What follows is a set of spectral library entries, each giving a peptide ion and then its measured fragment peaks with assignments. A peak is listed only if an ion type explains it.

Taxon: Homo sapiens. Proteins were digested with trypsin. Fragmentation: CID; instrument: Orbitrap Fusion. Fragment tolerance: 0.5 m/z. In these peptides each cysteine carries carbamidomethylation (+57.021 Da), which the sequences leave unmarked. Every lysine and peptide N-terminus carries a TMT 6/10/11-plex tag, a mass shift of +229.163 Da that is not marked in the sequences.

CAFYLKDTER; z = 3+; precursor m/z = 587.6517
• 405.26 31 y3
• 461.29 6 b2
• 495.86 8 y6^2
• 581.73 12 precursor-H2O^3
• 608.20 6 b3
• 621.41 19 b6^2
• 678.93 100 b7^2
• 686.30 6 y9^2
• 729.32 15 b8^2
• 771.32 7 b4
• 784.88 9 b9-H2O^2
• 794.24 21 b9^2
Certainty: confident

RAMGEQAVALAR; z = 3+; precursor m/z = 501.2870
• 175.08 15 y1
• 387.85 47 b5^2
• 430.23 54 y4
• 451.83 63 b6^2
• 457.31 37 b2
• 458.18 11 b2 isotope
• 487.35 71 b7^2
• 495.49 69 precursor-H2O^3
• 529.33 41 y5
• 537.16 49 b8^2
• 560.34 13 a3
• 570.27 13 b3-H2O
• 572.40 100 b9^2
• 600.34 31 y6
• 628.88 66 b10^2
• 664.34 29 b11^2
• 728.27 20 y7
Certainty: confident

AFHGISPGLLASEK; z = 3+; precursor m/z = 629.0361
• 376.26 38 y1
• 421.71 7 b6^2
• 499.01 14 b8^2
• 505.27 16 y2
• 522.65 37 y8^2
• 555.55 66 b9^2
• 565.89 9 y9^2
• 585.25 11 b3
• 592.32 40 y3
• 611.98 100 b10^2
• 647.64 47 b11^2
• 663.25 36 y4
• 664.22 9 y4 isotope
• 691.16 18 b12^2
• 755.50 60 b5 or b13^2
• 776.36 17 y5
• 842.61 30 b6
Certainty: confident

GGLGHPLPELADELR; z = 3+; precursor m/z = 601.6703
• 288.21 8 y2
• 326.29 46 b5^2
• 374.77 27 b6^2
• 417.48 79 y3
• 431.35 98 b7^2
• 471.88 37 y8^2
• 514.28 22 b4
• 528.23 4 y9^2
• 544.47 17 b9^2
• 577.00 27 y10^2
• 623.38 9 a5
• 651.30 52 b5
• 652.32 11 b5 isotope
• 693.99 13 b12^2
• 716.29 7 y6
• 749.28 9 b13-H2O^2
• 758.63 29 b13^2
• 815.07 9 b14^2
• 942.26 100 y8
• 943.44 31 y8 isotope
Certainty: confident

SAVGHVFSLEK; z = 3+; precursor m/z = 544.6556
• 341.26 100 b5^2
• 376.42 43 y1
• 388.25 3 b2
• 390.87 84 b6^2
• 464.30 40 b7^2
• 476.35 5 y6^2
• 487.33 13 b3
• 498.89 52 b8-H2O^2
• 505.32 45 y2
• 506.17 10 y2 isotope
• 507.97 37 b8^2
• 526.31 20 b4-H2O
• 538.64 21 precursor-H2O^3
• 555.25 17 b9-H2O^2
• 618.32 23 y3
• 619.41 4 y3 isotope
• 628.93 33 b10^2
• 681.25 17 b5
• 682.30 3 b5 isotope
• 705.41 36 y4
• 706.51 5 y4 isotope
• 852.54 54 y5
Certainty: confident